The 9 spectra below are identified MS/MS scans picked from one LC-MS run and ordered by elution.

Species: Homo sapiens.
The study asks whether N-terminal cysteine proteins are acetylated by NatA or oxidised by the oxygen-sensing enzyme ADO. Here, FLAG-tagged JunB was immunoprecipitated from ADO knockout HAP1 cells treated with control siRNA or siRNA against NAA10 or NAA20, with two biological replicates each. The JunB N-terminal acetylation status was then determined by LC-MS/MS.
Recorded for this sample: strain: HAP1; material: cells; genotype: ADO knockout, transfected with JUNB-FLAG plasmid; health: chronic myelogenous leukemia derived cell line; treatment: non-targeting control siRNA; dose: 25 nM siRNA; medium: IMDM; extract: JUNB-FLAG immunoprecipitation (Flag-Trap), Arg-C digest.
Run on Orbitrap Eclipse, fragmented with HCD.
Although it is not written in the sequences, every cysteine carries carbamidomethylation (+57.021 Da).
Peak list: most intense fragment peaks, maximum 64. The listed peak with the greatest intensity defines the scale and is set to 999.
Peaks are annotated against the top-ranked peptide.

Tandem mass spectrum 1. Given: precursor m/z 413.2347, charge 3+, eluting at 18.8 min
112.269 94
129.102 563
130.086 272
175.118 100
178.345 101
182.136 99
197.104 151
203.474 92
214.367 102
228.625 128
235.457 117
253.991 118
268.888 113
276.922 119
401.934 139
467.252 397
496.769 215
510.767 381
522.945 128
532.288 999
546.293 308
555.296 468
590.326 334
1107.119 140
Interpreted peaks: 175.118 = y1 +R, 590.326 = y6, 555.296 = y10++, 496.769 = b9++, 532.288 = b10++ +A, 546.293 = y10-H2O++
Leading candidate: KYDLKGSTVAR
Probability correct: 90%
Runners-up: none found
Molecular formula: C54H92N16O17 | Mass error: -0.3 ppm | Explained intensity: 43% | Measured neutral mass: 1236.682 Da

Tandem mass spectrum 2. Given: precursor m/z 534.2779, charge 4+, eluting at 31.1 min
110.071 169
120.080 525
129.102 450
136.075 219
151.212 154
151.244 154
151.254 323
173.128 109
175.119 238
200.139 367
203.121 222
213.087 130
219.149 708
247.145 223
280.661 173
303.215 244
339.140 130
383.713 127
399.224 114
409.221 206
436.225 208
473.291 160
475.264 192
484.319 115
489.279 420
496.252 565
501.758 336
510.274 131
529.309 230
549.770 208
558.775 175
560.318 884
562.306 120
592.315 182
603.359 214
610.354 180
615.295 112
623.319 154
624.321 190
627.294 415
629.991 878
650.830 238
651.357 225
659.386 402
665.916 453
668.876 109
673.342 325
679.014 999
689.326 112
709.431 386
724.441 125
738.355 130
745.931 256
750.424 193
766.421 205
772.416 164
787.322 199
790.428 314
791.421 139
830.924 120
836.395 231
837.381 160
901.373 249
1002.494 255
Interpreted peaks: 175.119 = y1 +R, 303.215 = y2 +K, 489.279 = y4 +GE, 560.318 = y5 +A, 280.661 = y5++, 659.386 = y6 +V, 790.428 = y7 +M, 501.758 = y9++ +PD, 558.775 = y10++ +N, 830.924 = y14++, 629.991 = y16+++ +NI, 679.014 = y17+++ +F, 247.145 = b2 +VF, 738.355 = b12++, 772.416 = y7-H2O, 549.770 = y10-H2O++, 219.149 = a2, 213.087 = int(PD), 120.080 = immonium F
Leading candidate: VFNIMREKNPDMVAGEKR
Probability correct: 99%
Runners-up: none found
Molecular formula: C91H152N28O27S2 | Mass error: +0.1 ppm | Explained intensity: 43% | Protein's organism: Homo sapiens | Measured neutral mass: 2133.082 Da

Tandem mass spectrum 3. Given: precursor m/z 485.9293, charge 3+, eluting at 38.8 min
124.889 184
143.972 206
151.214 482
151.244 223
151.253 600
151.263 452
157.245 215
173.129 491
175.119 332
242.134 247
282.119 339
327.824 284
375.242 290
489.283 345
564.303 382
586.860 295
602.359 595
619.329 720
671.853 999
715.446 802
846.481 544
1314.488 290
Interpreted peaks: 175.119 = y1 +R, 375.242 = y3 +LS, 489.283 = y4 +N, 602.359 = y5 +L, 715.446 = y6 +L, 846.481 = y7 +M, 564.303 = y10++ +SGH, 671.853 = y12++ +SQ, 619.329 = y11-H2O++, 173.129 = a2, 282.119 = int(SGH)
Leading candidate: LSQSGHMLLNLSR
Probability correct: 99%
Runners-up: none found
Molecular formula: C61H106N20O19S | Mass error: -0.2 ppm | Explained intensity: 63% | Measured neutral mass: 1454.766 Da

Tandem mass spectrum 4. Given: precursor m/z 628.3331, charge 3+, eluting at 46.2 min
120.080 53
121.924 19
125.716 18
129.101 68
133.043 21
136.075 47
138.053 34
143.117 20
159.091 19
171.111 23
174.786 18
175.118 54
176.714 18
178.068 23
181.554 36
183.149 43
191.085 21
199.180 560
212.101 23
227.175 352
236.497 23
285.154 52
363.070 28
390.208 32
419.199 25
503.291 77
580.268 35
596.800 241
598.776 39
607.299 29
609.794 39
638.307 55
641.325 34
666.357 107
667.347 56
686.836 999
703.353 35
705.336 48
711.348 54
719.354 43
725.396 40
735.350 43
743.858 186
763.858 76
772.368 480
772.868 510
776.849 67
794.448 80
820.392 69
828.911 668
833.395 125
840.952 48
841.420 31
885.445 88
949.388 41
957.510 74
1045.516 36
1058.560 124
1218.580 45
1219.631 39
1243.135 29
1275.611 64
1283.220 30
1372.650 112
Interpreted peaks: 175.118 = y1 +R, 390.208 = y3 +NT, 503.291 = y4 +L, 666.357 = y5 +Y, 794.448 = y6 +K, 957.510 = y7 +Y, 1058.560 = y8 +T, 1218.580 = y9 +C, 609.794 = y9++, 1275.611 = y10 +G, 638.307 = y10++, 1372.650 = y11 +P, 686.836 = y11++, 743.858 = y12++ +N, 772.368 = y13++ +G, 828.911 = y14++ +I, 885.445 = y15++ +L, 227.175 = b2 +IL, 735.350 = y12-NH3++, 763.858 = y13-NH3++, 820.392 = y14-NH3++, 199.180 = a2, 143.117 = int(IG-CO), 171.111 = int(IG), 212.101 = int(NP), 285.154 = int(IGN), 133.043 = immonium C(cam), 136.075 = immonium Y, 772.868 = y13++ iso1
Leading candidate: ILIGNPGCTYKYLNTR
Probability correct: 99%
Runners-up: none found
Molecular formula: C84H135N23O24S | Mass error: +0.2 ppm | Explained intensity: 77% | Protein's organism: Homo sapiens | Measured neutral mass: 1881.977 Da

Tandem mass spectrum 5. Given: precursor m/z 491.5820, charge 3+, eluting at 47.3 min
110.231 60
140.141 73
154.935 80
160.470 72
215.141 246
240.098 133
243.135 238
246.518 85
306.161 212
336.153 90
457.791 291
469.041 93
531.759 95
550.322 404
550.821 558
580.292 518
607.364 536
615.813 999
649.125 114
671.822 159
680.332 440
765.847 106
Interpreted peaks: 306.161 = y2 +MR, 531.759 = y8++, 580.292 = y9++ +P, 615.813 = y10++ +A, 680.332 = y11++ +E, 243.135 = b2 +IE, 671.822 = y11-NH3++, 215.141 = a2
Leading candidate: IEAPWARVDEMR
Probability correct: 90%
Runners-up: none found
Molecular formula: C64H101N19O19S | Mass error: -0.0 ppm | Explained intensity: 52% | Protein's organism: Homo sapiens | Measured neutral mass: 1471.724 Da

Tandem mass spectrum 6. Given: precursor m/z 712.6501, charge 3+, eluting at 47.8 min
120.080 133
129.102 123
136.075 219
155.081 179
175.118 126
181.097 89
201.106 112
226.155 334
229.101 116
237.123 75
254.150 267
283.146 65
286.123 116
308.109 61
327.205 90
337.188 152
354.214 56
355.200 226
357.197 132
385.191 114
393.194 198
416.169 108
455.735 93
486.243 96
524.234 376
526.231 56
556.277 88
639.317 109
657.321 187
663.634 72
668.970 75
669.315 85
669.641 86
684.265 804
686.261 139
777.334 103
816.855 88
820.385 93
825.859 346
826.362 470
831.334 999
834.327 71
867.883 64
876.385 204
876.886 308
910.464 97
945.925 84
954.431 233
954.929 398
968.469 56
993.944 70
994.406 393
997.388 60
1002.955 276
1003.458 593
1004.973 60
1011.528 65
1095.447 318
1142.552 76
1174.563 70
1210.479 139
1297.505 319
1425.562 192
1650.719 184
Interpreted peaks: 175.118 = y1 +R, 393.194 = y3 +SM, 524.234 = y4 +M, 684.265 = y5 +C, 831.334 = y6 +F, 416.169 = y6++, 994.406 = y7 +Y, 1095.447 = y8 +T, 1210.479 = y9 +D, 1297.505 = y10 +S, 1425.562 = y11 +Q, 777.334 = y12++ +K, 1650.719 = y13 +P, 825.859 = y13++, 876.385 = y14++ +T, 954.431 = y16++ +GV, 1002.955 = y17++ +P, 668.970 = y17+++, 229.101 = b2 +MP, 286.123 = b3 +G, 385.191 = b4 +V, 486.243 = b5 +T, 1142.552 = b11, 816.855 = y13-H2O++, 945.925 = y16-NH3++, 993.944 = y17-H2O++, 201.106 = a2, 357.197 = a4, 155.081 = int(PG), 226.155 = int(PK), 254.150 = int(PGV), 308.109 = int(FC), 327.205 = int(TPK), 354.214 = int(PKQ), 355.200 = int(PGVT), 556.277 = int(PKQSD), 657.321 = int(PKQSDT), 120.080 = immonium F, 136.075 = immonium Y, 826.362 = y13++ iso1, 876.886 = y14++ iso1, 954.929 = y16++ iso1, 1003.458 = y17++ iso1
Leading candidate: MPGVTPKQSDTYFCMSMR
Probability correct: 99%
Runners-up: none found
Molecular formula: C90H142N24O28S4 | Mass error: -1.1 ppm | Explained intensity: 85% | Protein's organism: Homo sapiens | Measured neutral mass: 2134.928 Da

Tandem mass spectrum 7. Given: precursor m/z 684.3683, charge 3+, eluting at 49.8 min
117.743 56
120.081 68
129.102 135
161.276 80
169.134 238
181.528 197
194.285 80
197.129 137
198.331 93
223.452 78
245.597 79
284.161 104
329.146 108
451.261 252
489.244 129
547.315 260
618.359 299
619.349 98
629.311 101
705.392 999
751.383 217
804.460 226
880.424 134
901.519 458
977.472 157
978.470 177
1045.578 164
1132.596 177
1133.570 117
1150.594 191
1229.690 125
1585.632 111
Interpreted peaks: 547.315 = y5, 618.359 = y6 +A, 705.392 = y7 +S, 804.460 = y8 +V, 901.519 = y9 +P, 451.261 = y9++, 1045.578 = y11 +GS, 1132.596 = y12 +S, 1150.594 = b11, 1133.570 = b11-NH3, 169.134 = int(PV-CO), 197.129 = int(PV), 284.161 = int(SPV), 329.146 = int(PSGS), 120.081 = immonium F
Leading candidate: LKTFANFPSGSPVSASTLAR
Probability correct: 90%
Runners-up: none found
Molecular formula: C92H147N25O28 | Mass error: -0.8 ppm | Explained intensity: 65% | Protein's organism: Homo sapiens | Measured neutral mass: 2050.083 Da

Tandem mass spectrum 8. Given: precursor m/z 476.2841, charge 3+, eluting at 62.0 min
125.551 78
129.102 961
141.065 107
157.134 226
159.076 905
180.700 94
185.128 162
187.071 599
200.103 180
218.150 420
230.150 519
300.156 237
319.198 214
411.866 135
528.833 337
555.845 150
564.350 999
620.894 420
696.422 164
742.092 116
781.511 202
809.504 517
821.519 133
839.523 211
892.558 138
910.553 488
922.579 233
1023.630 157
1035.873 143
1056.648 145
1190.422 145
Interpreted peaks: 218.150 = y2 +KA, 319.198 = y3 +T, 1056.648 = y10, 528.833 = y10++, 564.350 = y11++ +A, 620.894 = y12++ +I, 187.071 = b2 +DA, 300.156 = b3 +I, 159.076 = a2, 157.134 = int(AI-CO), 185.128 = int(AI), 200.103 = int(AQ), 230.150 = int(TK)
Leading candidate: DAIAQAVRGLITKA
Probability correct: 90%
Runners-up: none found
Molecular formula: C62H111N19O19 | Mass error: +0.1 ppm | Explained intensity: 56% | Protein's organism: Homo sapiens | Measured neutral mass: 1425.830 Da

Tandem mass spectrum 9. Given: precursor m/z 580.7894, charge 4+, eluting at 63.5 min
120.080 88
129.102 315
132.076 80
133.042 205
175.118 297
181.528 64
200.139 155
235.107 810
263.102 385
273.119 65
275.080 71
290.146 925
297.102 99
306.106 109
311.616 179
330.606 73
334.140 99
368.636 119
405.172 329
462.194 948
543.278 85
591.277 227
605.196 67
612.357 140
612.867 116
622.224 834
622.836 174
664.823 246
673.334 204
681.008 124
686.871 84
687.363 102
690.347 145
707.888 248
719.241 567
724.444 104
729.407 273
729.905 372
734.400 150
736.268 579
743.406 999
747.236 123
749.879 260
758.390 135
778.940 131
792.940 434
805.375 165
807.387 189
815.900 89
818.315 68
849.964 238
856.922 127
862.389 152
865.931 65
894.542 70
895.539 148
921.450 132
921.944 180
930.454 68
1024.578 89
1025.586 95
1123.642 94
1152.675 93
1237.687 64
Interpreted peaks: 175.118 = y1 +R, 290.146 = y2 +D, 405.172 = y3 +D, 462.194 = y4 +G, 622.224 = y5 +C, 311.616 = y5++, 736.268 = y6 +N, 368.636 = y6++, 673.334 = y12++, 758.390 = y14++ +GL, 815.900 = y15++ +D, 263.102 = b2 +DF, 334.140 = b3 +A, 591.277 = b5 +KE, 690.347 = b6 +V, 805.375 = b7 +D, 862.389 = b8 +G, 622.836 = b11++ +LLR, 707.888 = b13++ +IG, 743.406 = b14++ +A, 792.940 = b15++ +V, 849.964 = b16++ +N, 273.119 = y2-NH3, 605.196 = y5-NH3, 719.241 = y6-NH3, 818.315 = y7-NH3, 664.823 = y12-NH3++, 749.879 = y14-NH3++, 807.387 = y15-NH3++, 856.922 = y16-NH3++, 734.400 = b14-H2O++, 235.107 = a2, 200.139 = int(AK), 275.080 = int(NC), 120.080 = immonium F, 133.042 = immonium C(cam)
Leading candidate: DFAKEVDGLLRIGAVNCGDDR
Probability correct: 99%
Runners-up: none found
Molecular formula: C97H158N30O34S | Mass error: +0.3 ppm | Explained intensity: 76% | Protein's organism: Homo sapiens | Measured neutral mass: 2319.128 Da